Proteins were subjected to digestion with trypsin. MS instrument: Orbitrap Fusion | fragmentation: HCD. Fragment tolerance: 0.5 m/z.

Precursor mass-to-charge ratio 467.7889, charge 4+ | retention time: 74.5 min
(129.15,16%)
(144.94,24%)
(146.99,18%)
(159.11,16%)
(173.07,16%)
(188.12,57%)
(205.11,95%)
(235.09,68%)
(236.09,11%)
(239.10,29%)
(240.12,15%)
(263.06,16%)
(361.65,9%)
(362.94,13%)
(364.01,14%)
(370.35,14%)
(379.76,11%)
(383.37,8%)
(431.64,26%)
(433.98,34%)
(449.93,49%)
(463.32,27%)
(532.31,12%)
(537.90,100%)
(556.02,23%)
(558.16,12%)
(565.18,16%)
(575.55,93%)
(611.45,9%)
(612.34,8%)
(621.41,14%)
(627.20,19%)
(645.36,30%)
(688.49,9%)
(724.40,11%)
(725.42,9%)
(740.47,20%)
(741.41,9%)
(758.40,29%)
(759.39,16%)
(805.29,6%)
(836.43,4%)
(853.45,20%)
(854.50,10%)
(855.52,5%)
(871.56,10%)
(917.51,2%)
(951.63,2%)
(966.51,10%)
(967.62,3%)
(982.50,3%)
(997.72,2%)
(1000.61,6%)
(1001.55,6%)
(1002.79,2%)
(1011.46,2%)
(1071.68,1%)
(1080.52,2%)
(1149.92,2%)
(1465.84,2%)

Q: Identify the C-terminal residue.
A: Lysine, symbol K.

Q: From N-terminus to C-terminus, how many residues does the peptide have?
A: 18 residues in total.

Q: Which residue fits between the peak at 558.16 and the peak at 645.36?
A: Subtraction gives 87.20, which matches the residue mass of serine (S) (87.03).

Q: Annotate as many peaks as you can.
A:
y15(3+): 537.90
y16(3+): 575.55
y6: 645.36
y7: 758.40
parent-18(4+): 463.32
b2: 144.94
y8-18 or y16-18(2+): 853.45
b8 or y7-18: 740.47
b7: 627.20
y1: 146.99
y10(2+): 565.18
y7 iso1: 759.39
y11(2+): 621.41
y5: 558.16
y7(2+): 379.76
y8: 871.56
y9: 1000.61
b16(2+): 805.29
y9-18: 982.50

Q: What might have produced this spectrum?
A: GSLARAALQELLSKGLIK, probability 99%

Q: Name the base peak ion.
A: The identity of the m/z 537.90 peak is y15(3+): the last 15 residues (ARAALQELLSKGLIK), charge 3+.

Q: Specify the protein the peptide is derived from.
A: Small ribosomal subunit protein eS25 (Rps25, P62852), residues 81 to 98.